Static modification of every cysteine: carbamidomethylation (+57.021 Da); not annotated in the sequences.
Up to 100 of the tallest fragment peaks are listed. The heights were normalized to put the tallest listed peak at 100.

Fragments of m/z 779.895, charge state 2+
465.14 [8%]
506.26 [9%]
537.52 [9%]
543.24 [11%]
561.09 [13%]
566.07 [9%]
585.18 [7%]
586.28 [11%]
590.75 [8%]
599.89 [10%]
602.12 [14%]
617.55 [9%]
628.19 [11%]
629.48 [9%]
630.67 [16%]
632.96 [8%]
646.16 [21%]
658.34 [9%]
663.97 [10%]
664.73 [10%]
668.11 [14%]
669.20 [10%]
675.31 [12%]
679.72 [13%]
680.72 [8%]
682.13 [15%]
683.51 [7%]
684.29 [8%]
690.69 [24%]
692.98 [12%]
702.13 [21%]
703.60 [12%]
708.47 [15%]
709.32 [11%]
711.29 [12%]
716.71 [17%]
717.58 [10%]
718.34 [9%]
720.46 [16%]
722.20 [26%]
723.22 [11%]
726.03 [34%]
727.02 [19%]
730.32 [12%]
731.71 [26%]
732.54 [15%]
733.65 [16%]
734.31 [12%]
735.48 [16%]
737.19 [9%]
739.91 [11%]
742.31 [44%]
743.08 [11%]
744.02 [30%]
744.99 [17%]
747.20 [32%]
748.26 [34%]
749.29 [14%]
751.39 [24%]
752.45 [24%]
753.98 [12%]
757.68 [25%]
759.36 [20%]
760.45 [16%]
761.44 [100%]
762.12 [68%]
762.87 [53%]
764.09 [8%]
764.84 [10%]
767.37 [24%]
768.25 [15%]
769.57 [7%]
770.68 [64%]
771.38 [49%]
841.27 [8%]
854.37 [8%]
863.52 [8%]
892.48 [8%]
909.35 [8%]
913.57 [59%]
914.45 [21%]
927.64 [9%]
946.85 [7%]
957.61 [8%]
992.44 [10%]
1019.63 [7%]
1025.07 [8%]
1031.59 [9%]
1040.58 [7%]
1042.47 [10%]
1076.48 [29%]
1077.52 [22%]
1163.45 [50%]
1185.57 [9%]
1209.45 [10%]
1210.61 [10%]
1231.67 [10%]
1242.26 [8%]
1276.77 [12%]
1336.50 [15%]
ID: APNISM[+31.9898]PDVDLNLK, probability 0.90
Modifications: dioxidation on M6; Elemental formula: C66H111N17O24S; Theoretical neutral mass: 1557.7709 Da; Matched intensity: 20%; Bond coverage: 6 of 13; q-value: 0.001; Observed mass: 1557.775 Da; Residues whose order the peaks leave open: A1-N3, P7-V9, D10-L11, N12-K14
Fragment ions:
465.14 → b5-H2O
585.18 → y5-NH3
602.12 → y5
628.19 → b6-H2O
646.16 → b6
683.51 → y6-H2O
770.68 → parent-H2O^2+
841.27 → b8-NH3
913.57 → y8
914.45 → y8 iso1
957.61 → b9
1076.48 → y9
1077.52 → y9 iso1
1163.45 → y10
1185.57 → b11
1276.77 → y11

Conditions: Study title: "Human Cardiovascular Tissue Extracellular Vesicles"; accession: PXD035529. Conditions of this sample: organism: Homo sapiens; material: aortic valve tissue extracellular vesicles. The protein sample was treated with trypsin for digestion. Fragmentation: CID; instrument: Orbitrap Fusion Lumos. Fragment tolerance: 0.5 m/z.